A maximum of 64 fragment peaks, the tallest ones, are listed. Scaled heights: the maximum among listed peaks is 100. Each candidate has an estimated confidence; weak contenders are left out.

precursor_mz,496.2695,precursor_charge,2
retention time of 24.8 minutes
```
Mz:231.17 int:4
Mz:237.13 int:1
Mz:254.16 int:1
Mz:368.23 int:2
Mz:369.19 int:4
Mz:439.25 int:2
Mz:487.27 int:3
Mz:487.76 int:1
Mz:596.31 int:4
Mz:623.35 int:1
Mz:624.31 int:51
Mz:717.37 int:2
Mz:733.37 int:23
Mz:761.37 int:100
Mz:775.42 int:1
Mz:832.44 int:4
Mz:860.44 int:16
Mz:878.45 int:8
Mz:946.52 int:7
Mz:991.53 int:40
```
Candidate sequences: {"RPDSPAHVL": "99%"}
Modifications: none | Molecular formula: C43H70N14O13 | Calculated monoisotopic mass: 990.5247 Da | Mass error: -0.2 ppm | Bond coverage: 5 of 8 | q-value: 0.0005 | Protein: Dual specificity protein phosphatase 2 (DUSP2, Q05923) | Residues: 102-110 | Observed mass: 990.524 Da
Annotated peaks: 231.17 -> y2; 368.23 -> y3; 623.35 -> y6; 254.16 -> b2; 369.19 -> b3; 624.31 -> b6; 761.37 -> b7; 860.44 -> b8; 237.13 -> b2-NH3; 596.31 -> a6; 733.37 -> a7; 832.44 -> a8; 487.27 -> p-H2O++; 487.76 -> p-NH3++; 991.53 -> p

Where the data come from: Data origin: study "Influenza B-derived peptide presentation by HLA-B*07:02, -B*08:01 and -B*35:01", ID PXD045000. The sample analysed here came from Homo sapiens. The sample: strain: C1R.B*07:02; material: B-lymphoblastoid cells; genotype: transfected with HLA-B*07:02; treatment: uninfected; extract: HLA class I peptides immunopurified with W6/32 antibody; fraction: pool 2. Take into account that no protease digestion was applied to these peptides. Acquisition instrument: Q Exactive.